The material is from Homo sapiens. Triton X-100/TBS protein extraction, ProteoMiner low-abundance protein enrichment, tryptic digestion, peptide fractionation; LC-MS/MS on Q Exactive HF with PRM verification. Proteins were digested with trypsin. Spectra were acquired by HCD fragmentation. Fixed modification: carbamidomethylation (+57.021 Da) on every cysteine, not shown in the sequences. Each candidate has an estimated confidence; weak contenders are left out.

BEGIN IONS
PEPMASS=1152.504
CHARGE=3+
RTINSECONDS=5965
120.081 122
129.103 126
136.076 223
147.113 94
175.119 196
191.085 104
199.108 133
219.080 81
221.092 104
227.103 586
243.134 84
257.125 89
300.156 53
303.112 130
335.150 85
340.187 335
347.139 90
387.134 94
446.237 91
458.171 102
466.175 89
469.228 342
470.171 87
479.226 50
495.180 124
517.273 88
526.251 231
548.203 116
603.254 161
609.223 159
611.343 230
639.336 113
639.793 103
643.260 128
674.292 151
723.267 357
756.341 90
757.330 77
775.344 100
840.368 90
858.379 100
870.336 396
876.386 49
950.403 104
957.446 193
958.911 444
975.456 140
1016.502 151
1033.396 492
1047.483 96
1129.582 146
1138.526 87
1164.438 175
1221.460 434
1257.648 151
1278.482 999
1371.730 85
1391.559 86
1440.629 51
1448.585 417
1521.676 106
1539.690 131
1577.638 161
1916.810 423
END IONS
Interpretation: SMQQGAATTVYCAAVPELEGLGGMYFNNCCR, firm
Calculated monoisotopic mass: 3454.4873 Da; Cleavages seen: 23 of 30; Precursor neutral mass: 3454.490 Da; Residues whose order the peaks leave open: S1-M2, Q4-A6, C12-A14, P16-L18
What each peak is:
1278.482 y10
227.103 internal PE
1033.396 y7
958.911 y16++
1221.460 y9
1916.810 y16
1448.585 y12
870.336 y6
723.267 y5
469.228 internal PELE
340.187 internal PEL
526.251 internal PELEG
136.076 imm(Y)
175.119 y1
957.446 b10-H2O
1164.438 y8
603.254 b6
1577.638 y13
609.223 y4
674.292 b7
975.456 b10
199.108 internal PE-CO
1539.690 b15
303.112 internal CAA
495.180 y3
120.081 imm(F)
639.336 internal PELEGL
1521.676 b15-H2O
191.085 a2
950.403 y16-NH3++
458.171 b4-NH3
858.379 b9-H2O
775.344 b8
347.139 b3
257.125 internal QQ
466.175 internal YCAA
1138.526 b11
1391.559 y11
335.150 y2
243.134 internal EL
219.080 b2
757.330 b8-H2O
300.156 internal LEG
1440.629 b14
876.386 b9